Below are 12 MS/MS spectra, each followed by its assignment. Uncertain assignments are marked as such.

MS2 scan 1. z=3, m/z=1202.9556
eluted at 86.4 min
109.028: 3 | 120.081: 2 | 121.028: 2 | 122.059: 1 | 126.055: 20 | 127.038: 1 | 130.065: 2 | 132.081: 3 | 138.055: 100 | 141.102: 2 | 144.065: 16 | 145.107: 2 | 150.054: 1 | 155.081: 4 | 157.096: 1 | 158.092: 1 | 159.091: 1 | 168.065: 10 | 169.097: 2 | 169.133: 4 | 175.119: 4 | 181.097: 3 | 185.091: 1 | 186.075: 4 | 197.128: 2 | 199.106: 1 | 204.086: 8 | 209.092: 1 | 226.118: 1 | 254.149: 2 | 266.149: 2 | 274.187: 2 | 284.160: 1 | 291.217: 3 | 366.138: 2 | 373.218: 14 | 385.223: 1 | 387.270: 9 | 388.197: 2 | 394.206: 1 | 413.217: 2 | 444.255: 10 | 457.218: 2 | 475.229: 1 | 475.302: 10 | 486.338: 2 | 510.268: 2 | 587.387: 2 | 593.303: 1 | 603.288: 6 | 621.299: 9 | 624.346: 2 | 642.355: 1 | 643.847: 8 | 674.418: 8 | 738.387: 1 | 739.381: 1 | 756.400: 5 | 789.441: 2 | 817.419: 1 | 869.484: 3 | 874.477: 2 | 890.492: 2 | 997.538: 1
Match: (+144.10)-SSSSQPVTPVSPVWSPGVAPTQPPAFPTSNPSK(+144.10), possible
Fragment assignments: y3+ at 475.302 | b5+ at 621.299 | y11++ at 643.847 | b5-H2O+ at 603.288 | y1+ at 291.217 | imm F at 120.081 | y1-NH3+ at 274.187 | y7+ at 874.477 | b3-H2O+ at 388.197 | b4-H2O+ at 475.229 | b7+ at 817.419 | imm W at 159.091 | a5+ at 593.303

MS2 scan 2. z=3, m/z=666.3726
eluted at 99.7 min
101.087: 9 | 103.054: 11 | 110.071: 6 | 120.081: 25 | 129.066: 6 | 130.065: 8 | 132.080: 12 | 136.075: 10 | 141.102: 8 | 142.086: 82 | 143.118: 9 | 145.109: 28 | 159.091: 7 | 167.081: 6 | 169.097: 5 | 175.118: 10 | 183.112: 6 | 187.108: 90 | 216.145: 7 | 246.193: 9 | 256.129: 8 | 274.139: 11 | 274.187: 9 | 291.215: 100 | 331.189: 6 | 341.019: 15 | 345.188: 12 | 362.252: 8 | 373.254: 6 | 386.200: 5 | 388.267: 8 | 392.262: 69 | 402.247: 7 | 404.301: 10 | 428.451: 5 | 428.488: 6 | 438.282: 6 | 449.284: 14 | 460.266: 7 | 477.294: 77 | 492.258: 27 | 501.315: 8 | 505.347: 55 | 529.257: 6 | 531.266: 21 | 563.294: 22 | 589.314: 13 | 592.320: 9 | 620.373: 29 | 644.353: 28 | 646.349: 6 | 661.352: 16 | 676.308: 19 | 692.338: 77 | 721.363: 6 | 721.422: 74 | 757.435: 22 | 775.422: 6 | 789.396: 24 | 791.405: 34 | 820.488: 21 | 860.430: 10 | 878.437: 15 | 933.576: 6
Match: (+144.10)-WAELLPLLQQC(+57.02)QVVR, probable
Fragment assignments: b4+ at 644.353 | whole tag at 145.109 | y6+ at 789.396 | b5+ at 757.435 | b3+ at 531.266 | y5+ at 661.352 | y1+ at 175.118 | y2+ at 274.187 | y4+ at 501.315 | imm W at 159.091 | b1+ at 331.189 | y3+ at 373.254

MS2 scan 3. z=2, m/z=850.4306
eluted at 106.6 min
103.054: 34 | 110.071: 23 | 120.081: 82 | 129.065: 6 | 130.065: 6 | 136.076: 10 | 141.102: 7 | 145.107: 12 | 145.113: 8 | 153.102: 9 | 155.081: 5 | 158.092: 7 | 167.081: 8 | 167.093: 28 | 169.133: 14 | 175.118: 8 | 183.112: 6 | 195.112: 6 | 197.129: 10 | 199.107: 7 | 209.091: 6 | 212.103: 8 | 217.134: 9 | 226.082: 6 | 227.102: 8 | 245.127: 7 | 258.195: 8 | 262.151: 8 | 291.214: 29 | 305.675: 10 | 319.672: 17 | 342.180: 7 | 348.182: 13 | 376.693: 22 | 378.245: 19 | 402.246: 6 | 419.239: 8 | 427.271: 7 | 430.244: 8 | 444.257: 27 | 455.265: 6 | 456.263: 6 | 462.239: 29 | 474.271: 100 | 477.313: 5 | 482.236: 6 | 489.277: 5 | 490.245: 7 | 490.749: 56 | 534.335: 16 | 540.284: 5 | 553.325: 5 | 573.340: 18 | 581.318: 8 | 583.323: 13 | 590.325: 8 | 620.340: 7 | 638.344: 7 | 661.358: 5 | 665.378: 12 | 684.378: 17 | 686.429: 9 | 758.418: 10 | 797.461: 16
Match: (+144.10)-ITDVIMAFQAMC(+57.02)R, probable
Fragment assignments: b3+ at 474.271 | imm F at 120.081 | b4+ at 573.340 | b5+ at 686.429 | b1+ at 258.195 | y1+ at 175.118 | y1-NH3+ at 158.092 | b3-H2O+ at 456.263

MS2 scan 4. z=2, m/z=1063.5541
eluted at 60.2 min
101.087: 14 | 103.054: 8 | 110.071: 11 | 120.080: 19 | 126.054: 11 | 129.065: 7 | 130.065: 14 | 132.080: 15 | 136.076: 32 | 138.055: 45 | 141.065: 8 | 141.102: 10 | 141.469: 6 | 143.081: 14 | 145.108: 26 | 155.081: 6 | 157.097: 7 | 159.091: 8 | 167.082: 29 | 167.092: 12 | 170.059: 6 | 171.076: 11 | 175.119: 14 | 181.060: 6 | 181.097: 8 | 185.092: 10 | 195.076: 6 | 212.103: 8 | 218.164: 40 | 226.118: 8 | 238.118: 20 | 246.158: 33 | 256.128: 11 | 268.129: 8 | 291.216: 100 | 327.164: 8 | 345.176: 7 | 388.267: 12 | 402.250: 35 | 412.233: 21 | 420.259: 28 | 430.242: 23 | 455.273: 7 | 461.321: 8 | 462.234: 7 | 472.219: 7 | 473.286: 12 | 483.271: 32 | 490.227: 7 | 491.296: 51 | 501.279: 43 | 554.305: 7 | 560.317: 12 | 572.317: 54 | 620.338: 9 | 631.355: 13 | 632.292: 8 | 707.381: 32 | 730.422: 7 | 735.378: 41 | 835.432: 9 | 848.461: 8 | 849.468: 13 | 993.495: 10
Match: (+144.10)-TPSAAYLWVGTGASEAEK(+144.10), confident
Fragment assignments: y1+ at 291.216 | b5+ at 572.317 | y3+ at 491.296 | b4+ at 501.279 | b6+ at 735.378 | a1+ at 218.164 | a3+ at 402.250 | b1+ at 246.158 | imm Y at 136.076 | a6+ at 707.381 | b4-H2O+ at 483.271 | int. PS-H2O at 167.082 | y2+ at 420.259 | whole tag at 145.108 | b3+ at 430.242 | b3-H2O+ at 412.233 | int. PSA-H2O at 238.118 | int. AA at 143.081 | y3-H2O+ at 473.286 | int. PSA at 256.128 | int. PS at 185.092 | y9+ at 993.495 | y4+ at 620.338 | y7+ at 835.432 | imm W at 159.091 | b7+ at 848.461 | int. PSAA at 327.164 | int. GA at 129.065 | int. PSAAY at 490.227 | b5-H2O+ at 554.305 | int. VG at 157.097

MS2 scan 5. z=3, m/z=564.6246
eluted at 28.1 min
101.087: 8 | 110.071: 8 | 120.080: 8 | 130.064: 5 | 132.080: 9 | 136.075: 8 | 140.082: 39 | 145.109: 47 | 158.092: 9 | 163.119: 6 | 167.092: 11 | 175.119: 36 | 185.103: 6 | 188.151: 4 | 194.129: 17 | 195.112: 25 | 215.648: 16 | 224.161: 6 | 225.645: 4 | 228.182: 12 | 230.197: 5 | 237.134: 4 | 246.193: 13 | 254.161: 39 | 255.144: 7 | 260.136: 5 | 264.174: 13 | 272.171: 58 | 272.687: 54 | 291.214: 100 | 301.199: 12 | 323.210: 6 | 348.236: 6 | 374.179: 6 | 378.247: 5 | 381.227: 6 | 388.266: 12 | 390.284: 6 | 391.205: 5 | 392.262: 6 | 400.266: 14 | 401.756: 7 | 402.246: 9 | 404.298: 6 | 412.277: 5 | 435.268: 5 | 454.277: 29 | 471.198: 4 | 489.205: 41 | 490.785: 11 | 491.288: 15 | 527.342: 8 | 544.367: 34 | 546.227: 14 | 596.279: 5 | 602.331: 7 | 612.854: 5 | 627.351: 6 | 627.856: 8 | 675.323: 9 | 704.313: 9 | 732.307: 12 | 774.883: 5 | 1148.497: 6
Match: (+144.10)-DNDGWLTSDPRK(+144.10), confident
Fragment assignments: y1+ at 291.214 | y3++ at 272.687 | whole tag at 145.109 | b3+ at 489.205 | y3+ at 544.367 | y2-NH3++ at 215.648 | b4+ at 546.227 | y3-NH3++ at 264.174 | b5+ at 732.307 | a5+ at 704.313 | y3-NH3+ at 527.342 | y9++ at 602.331 | y2++ at 224.161 | b9+ at 1148.497 | b2+ at 374.179 | b1+ at 260.136 | b3-H2O+ at 471.198

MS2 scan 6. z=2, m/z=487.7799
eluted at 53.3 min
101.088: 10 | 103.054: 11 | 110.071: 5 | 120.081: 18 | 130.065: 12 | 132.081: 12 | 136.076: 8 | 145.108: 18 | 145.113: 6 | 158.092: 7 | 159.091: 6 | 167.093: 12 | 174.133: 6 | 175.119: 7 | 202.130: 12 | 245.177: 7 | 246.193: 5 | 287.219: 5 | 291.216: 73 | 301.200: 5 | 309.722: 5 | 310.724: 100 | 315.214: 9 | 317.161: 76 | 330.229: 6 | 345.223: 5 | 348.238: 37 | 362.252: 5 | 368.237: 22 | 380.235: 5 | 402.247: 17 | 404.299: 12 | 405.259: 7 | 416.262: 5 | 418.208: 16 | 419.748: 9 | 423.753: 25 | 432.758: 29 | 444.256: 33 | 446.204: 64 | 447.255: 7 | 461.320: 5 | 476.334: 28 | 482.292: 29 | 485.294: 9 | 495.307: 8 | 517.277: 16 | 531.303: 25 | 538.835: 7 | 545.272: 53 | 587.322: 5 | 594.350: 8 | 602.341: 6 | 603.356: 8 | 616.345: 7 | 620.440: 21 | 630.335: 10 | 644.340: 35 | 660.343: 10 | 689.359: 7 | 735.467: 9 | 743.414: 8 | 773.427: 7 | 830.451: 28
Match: (+144.10)-GLEWLGR, possible; or (+144.10)-GLEWIGR, possible
Fragment assignments, taking the likeliest candidate: b3+ at 444.256 | y4+ at 531.303 | whole tag at 145.108 | b1+ at 202.130 | b4+ at 630.335 | y5+ at 660.343 | b2+ at 315.214 | b5+ at 743.414 | y1+ at 175.119 | y1-NH3+ at 158.092 | y6+ at 773.427 | a1+ at 174.133 | imm W at 159.091 | a4+ at 602.341 | a2+ at 287.219 | a3+ at 416.262 | y3+ at 345.223

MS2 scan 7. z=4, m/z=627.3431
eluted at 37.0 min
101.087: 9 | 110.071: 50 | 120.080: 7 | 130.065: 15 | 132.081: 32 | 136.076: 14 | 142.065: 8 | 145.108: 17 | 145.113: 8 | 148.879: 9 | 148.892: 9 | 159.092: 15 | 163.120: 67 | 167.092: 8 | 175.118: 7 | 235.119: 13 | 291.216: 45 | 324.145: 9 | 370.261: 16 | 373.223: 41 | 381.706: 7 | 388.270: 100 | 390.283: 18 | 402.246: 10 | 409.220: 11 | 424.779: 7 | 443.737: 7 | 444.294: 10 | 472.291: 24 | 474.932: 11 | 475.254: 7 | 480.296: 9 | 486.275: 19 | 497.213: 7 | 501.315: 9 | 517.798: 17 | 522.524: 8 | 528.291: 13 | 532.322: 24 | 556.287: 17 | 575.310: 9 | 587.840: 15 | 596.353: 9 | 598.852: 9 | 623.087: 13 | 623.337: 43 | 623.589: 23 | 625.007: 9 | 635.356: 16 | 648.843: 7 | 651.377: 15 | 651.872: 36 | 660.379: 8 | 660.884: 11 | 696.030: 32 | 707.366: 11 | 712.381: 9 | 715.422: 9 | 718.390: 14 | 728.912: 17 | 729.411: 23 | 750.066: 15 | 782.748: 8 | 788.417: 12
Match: (+144.10)-LDVYTQWHQQSQSTK(+144.10)PK(+144.10), confident
Fragment assignments: y2+ at 388.270 | imm H at 110.071 | y1+ at 291.216 | b2+ at 373.223 | y9-NH3++ at 651.872 | y7++ at 532.322 | b3+ at 472.291 | y10++ iso1 at 729.411 | y10+++ at 486.275 | y10++ at 728.912 | b4+ at 635.356 | y2-H2O+ at 370.261 | y9-H2O++ at 651.377 | imm W at 159.092 | y8-NH3++ at 587.840 | imm Y at 136.076 | b5-H2O+ at 718.390 | precursor-NH3++++ at 623.087 | y9++ iso1 at 660.884 | a3+ at 444.294 | y6-NH3++ at 480.296 | int. WH at 324.145 | y8++ at 596.353 | y9++ at 660.379 | y5++ at 424.779

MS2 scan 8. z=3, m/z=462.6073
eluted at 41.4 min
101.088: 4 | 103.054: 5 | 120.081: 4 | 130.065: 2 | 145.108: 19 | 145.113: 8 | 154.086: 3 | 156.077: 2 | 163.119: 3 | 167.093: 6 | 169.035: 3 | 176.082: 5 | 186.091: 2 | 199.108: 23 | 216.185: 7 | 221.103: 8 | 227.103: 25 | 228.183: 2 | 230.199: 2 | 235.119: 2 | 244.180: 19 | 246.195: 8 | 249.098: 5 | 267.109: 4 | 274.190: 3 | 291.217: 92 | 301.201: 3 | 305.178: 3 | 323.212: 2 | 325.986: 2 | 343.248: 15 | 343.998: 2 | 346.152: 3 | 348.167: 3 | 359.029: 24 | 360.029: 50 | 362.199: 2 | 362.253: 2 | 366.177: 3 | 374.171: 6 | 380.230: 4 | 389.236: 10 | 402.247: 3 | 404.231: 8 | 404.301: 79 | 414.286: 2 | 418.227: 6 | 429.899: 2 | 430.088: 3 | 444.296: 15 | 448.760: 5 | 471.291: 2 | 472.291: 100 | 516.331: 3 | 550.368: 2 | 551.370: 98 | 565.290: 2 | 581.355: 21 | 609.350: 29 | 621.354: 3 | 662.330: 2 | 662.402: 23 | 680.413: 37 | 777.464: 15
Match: (+144.10)-VVEHPEFLK(+144.10), confident
Fragment assignments: b3+ at 472.291 | y3+ at 551.370 | y1+ at 291.217 | y2+ at 404.301 | y4+ at 680.413 | b4+ at 609.350 | int. PE at 227.103 | int. PE-CO at 199.108 | y4-H2O+ at 662.402 | a4+ at 581.355 | b1+ at 244.180 | a3+ at 444.296 | y5+ at 777.464 | b2+ at 343.248 | y5++ at 389.236 | a1+ at 216.185 | b6++ at 418.227 | int. PEF at 374.171 | int. EH-H2O at 249.098 | y6-H2O++ at 448.760 | imm F at 120.081 | int. EH at 267.109 | y5-H2O++ at 380.230 | int. VEH-H2O at 348.167 | b4++ at 305.178 | y1-NH3+ at 274.190 | int. VEH at 366.177 | int. HP at 235.119

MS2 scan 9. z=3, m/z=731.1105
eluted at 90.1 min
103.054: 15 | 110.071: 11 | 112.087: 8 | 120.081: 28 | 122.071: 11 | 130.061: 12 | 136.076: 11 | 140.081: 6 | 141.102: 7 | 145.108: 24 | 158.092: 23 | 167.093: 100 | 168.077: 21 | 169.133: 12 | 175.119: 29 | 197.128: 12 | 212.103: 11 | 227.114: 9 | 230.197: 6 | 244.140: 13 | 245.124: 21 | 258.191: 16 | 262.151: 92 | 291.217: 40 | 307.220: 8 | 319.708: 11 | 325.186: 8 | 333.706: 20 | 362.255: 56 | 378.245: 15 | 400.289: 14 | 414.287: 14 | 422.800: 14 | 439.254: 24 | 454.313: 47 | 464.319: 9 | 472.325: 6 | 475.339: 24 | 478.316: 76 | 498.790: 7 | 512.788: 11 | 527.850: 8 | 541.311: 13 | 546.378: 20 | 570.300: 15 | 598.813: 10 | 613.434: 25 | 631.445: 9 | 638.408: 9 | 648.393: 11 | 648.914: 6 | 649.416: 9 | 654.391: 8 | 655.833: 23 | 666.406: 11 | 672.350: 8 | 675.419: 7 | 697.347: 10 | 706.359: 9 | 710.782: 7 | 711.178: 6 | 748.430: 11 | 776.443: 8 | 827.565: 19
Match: (+144.10)-K(+144.10)LTPVQVLEYGEAIAK(+144.10), confident
Fragment assignments: b6++ at 478.316 | y2+ at 362.255 | y1+ at 291.217 | b3-H2O+ at 613.434 | y3+ at 475.339 | y7-H2O++ at 439.254 | y4+ at 546.378 | b5+ at 827.565 | b5++ at 414.287 | imm Y at 136.076 | b3+ at 631.445 | b9++ iso1 at 649.416 | b3-H2O++ at 307.220 | b7++ at 527.850 | y5+ at 675.419 | b9++ at 648.914

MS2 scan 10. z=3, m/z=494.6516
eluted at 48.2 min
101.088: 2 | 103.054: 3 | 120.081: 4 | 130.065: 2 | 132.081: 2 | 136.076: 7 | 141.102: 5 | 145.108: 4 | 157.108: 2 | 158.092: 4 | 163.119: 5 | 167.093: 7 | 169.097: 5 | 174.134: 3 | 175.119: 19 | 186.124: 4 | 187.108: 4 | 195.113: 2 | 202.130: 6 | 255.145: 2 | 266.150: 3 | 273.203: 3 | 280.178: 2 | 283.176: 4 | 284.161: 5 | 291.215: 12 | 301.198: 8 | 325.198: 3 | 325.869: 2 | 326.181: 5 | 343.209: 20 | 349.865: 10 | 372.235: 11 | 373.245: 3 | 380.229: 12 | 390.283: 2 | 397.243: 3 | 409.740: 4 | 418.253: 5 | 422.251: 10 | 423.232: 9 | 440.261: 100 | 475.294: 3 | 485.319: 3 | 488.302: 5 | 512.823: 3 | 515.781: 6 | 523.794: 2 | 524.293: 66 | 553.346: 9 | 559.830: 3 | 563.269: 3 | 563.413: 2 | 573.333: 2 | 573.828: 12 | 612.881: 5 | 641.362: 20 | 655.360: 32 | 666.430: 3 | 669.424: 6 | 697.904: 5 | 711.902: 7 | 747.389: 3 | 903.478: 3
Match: (+144.10)-LSIYNALK(+144.10)K(+144.10), probable
Fragment assignments: y1+ at 291.215 | imm Y at 136.076 | y8++ at 612.881 | whole tag at 145.108 | y1-H2O+ at 273.203 | y6++ at 512.823 | y2+ at 563.413

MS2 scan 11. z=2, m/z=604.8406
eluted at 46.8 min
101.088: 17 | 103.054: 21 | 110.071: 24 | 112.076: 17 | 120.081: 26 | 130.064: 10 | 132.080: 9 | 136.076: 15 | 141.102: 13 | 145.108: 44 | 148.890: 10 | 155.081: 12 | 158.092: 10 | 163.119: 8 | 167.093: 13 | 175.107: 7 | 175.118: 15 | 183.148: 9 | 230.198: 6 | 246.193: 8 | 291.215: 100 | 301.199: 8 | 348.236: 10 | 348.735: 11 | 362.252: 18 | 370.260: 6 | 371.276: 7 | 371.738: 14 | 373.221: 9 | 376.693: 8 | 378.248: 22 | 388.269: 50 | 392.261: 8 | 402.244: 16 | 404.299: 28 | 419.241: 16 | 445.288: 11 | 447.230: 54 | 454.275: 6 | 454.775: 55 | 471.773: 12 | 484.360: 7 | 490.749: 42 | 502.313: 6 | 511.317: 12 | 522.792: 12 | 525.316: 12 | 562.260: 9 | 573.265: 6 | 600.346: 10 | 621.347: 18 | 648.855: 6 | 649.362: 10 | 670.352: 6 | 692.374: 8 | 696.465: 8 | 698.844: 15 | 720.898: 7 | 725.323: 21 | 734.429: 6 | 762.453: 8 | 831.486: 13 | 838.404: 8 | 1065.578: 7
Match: (+144.10)-LLIYDASNR, confident
Fragment assignments: y4+ at 447.230 | whole tag at 145.108 | y6+ at 725.323 | imm Y at 136.076 | y1+ at 175.118 | y1-NH3+ at 158.092 | y5+ at 562.260 | y7+ at 838.404 | b5+ at 762.453 | b2+ at 371.276 | b3+ at 484.360 | a1+ at 230.198

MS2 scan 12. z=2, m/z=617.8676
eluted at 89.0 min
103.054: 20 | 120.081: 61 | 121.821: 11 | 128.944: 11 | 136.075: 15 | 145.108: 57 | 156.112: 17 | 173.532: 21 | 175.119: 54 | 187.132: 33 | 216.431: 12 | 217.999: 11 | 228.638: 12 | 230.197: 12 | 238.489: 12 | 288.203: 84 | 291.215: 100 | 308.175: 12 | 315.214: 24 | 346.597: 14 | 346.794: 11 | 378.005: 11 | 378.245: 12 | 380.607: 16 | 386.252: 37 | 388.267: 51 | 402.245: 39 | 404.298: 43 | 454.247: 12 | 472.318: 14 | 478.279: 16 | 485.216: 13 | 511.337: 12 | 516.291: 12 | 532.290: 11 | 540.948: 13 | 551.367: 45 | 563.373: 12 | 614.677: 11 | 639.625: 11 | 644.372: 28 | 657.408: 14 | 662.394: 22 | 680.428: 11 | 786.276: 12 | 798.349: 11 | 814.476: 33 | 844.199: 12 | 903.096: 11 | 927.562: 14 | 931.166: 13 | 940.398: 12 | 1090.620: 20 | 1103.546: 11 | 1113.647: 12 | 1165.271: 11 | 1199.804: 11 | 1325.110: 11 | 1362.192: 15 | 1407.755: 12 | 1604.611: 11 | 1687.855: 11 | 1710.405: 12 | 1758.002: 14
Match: (+144.10)-YLGLLENLR, confident
Fragment assignments: y2+ at 288.203 | whole tag at 145.108 | y1+ at 175.119 | y3+ at 402.245 | y7+ at 814.476 | y5+ at 644.372 | b3+ at 478.279 | imm Y at 136.075 | y8+ at 927.562 | b1+ at 308.175

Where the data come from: Sample organism: Homo sapiens. Pooled tissue disrupted in liquid nitrogen, lysed in 0.5% SDS/100 mM TEAB, BCA assay; serum pooled and depleted with MARS-14 column; iTRAQ labelling; LC-MS/MS on LTQ Orbitrap. Sample conditions: material: brain vessel tissue; groups in itraq mix: control and three intracranial aneurysm subgroups (pooled). Digestion enzyme: trypsin. Measured on LTQ Orbitrap (HCD).